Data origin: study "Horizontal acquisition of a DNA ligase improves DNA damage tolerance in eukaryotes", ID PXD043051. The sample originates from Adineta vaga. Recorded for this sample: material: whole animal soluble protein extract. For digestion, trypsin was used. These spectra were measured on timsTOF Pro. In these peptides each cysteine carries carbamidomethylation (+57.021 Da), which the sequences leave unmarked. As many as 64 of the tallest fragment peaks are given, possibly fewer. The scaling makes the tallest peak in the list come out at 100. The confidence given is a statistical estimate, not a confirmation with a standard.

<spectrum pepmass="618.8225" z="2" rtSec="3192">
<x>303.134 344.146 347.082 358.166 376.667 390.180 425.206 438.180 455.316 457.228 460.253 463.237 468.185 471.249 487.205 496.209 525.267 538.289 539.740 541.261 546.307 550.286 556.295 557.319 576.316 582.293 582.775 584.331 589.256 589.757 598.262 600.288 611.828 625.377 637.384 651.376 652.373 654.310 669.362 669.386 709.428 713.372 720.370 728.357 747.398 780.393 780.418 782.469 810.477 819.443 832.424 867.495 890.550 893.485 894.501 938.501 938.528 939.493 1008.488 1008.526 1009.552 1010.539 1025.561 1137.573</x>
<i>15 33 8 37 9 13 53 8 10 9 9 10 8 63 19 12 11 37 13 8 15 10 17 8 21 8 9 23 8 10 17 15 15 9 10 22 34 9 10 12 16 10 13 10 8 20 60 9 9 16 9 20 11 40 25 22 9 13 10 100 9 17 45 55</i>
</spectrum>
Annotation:
b3: 344.146
y3: 425.206
b4: 457.228
DIEL internal: 471.249
EDIE internal: 487.205
y4: 538.289
y5: 651.376
y6: 780.418
y8: 1008.526
y9: 1137.573
Likeliest peptide: VEDIELIYDK - 99%
Mods: none
Theoretical neutral mass: 1235.6285 Da
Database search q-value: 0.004
Precursor neutral mass: 1235.630 Da
Order not shown by the fragments: Y8-K10